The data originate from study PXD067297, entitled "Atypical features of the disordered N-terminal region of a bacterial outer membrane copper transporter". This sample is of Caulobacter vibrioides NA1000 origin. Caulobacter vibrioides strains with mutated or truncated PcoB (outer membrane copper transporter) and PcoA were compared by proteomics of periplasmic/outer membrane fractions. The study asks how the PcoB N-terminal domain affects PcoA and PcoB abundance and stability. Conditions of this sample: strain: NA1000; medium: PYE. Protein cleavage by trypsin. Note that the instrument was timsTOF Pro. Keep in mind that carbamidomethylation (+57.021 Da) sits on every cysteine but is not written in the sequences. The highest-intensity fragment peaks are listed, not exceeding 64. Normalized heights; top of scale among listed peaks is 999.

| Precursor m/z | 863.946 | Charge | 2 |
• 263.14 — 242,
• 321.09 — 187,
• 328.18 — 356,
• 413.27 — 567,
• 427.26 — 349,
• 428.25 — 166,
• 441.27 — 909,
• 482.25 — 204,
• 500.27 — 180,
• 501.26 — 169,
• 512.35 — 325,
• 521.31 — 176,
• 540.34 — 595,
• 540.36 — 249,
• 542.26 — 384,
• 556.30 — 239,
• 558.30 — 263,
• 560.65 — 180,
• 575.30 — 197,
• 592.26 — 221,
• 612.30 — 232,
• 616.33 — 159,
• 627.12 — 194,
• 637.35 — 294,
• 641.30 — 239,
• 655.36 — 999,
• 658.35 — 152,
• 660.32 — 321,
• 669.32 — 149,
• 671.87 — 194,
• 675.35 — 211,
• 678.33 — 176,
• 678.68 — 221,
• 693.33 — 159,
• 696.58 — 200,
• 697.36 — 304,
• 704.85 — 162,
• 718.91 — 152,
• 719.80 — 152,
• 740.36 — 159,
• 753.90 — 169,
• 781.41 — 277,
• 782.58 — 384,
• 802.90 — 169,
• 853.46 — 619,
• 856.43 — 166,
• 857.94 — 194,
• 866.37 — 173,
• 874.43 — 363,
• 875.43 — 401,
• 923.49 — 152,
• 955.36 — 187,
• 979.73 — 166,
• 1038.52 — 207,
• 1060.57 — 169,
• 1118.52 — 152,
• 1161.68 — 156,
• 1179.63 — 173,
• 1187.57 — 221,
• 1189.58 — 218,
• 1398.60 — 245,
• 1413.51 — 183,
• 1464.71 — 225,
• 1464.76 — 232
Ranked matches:
* VLDIVDPTPQTVDALM - 90%
Modified residues: none
Backbone bonds with an ion: 7 of 15
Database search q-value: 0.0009
Measured neutral mass: 1725.877 Da
Peptide ends: one end was not made by the enzyme
Residues the ladder does not order: V1-D3, P7-T8, P9-T11, V12-A14, L15-M16
Assigned peaks:
m/z 263.14: y2
m/z 874.43: y8
m/z 1187.57: y11
m/z 328.18: b3
m/z 441.27: b4
m/z 540.34: b5
m/z 655.36: b6
m/z 853.46: b8
m/z 1179.63: b11
m/z 1464.76: b14
m/z 856.43: y8-18
m/z 637.35: b6-18
m/z 1060.57: b10-18
m/z 413.27: a4
m/z 875.43: y8 isotope